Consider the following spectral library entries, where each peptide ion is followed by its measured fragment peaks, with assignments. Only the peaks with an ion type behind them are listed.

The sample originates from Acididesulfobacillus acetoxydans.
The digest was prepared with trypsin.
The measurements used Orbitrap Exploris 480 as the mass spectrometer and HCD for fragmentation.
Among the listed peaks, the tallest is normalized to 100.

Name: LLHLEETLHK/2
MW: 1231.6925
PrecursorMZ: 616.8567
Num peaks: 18
110.072 74 Imm-H
129.103 47 y1-H2O
130.087 12 y1-NH3
147.113 17 y1
199.181 27 a2
227.176 11 b2
266.163 12 y2-H2O
284.173 28 y2
364.237 40 b3
494.769 15 y8-H2O++
503.772 100 y8++
560.314 17 y9++
607.848 12 prec-H2O++
627.351 9 y5
738.393 9 y6-H2O
756.395 31 y6
869.473 55 y7
1006.541 22 y8
Reliability: 99%

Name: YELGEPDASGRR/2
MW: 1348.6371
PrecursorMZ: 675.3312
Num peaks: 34
112.088 8 Imm-R-NH3
136.076 31 Imm-Y
171.113 6 internal LG
175.120 33 y1
187.072 4 internal GE
265.120 29 a2
293.115 66 b2
300.157 17 internal ELG
371.186 9 y7-NH3++
379.701 72 y7++
406.198 7 b3
435.221 7 y8-H2O++
458.240 5 y4-NH3
463.215 8 b4
472.729 14 y9++
520.768 9 y10-NH3++
529.274 100 y10++
546.314 60 y5
564.270 9 a5
584.277 10 internal PDASGR
592.270 21 b5
593.794 14 y11++
666.326 36 prec-H2O++
666.813 21 prec-NH3++
740.383 8 y7-H2O
741.369 52 y7-NH3
758.397 55 y7
804.340 13 b7
870.400 8 y8-NH3
927.427 20 y9-NH3
944.455 17 y9
1040.510 12 y10-NH3
1057.528 11 y10
1175.534 12 b11
Reliability: 99%